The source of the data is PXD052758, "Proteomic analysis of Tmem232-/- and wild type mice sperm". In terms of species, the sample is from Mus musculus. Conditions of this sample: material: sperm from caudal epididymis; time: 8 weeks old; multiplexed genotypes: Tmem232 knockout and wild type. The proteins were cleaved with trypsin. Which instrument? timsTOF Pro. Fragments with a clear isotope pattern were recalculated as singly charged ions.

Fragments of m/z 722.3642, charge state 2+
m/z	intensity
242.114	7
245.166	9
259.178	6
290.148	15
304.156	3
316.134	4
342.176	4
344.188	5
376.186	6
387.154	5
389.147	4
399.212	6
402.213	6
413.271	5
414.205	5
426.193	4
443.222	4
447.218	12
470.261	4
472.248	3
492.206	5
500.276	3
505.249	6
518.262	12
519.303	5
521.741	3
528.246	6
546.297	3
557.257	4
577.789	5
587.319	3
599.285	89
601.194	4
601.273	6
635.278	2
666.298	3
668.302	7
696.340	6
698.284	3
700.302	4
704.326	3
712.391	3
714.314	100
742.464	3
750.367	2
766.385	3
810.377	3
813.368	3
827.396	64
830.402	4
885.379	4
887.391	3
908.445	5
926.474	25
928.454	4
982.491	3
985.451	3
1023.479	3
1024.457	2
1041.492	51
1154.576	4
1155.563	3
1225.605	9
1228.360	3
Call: AFALDVIN(+0.98)SAHER (confidence 0.99)
Modifications: deamidation on N8 | Elemental formula: C63H98N18O21 | Error: -1.1 ppm | Explained intensity: 68% | From protein: Inorganic pyrophosphatase 2, mitochondrial (Ppa2, Q91VM9) | Protein positions: 257-269 | Taxon: Mus musculus | Neutral mass: 1442.714 Da | Order not fixed by the main ion series: A1-F2, S9-H11, E12-R13
Ion assignments: 304.16 is y2 | 599.29 is y5 | 714.31 is y6 | 827.40 is y7 | 414.21 is y7^2 | 926.47 is y8 | 1041.49 is y9 | 1154.58 is y10 | 577.79 is y10^2 | 1225.61 is y11 | 290.15 is b3 | 518.26 is b5 | 810.38 is y7-NH3 | 908.45 is y8-H2O | 1023.48 is y9-H2O | 1024.46 is y9-NH3 | 712.39 is b7-H2O | 447.22 is int FALD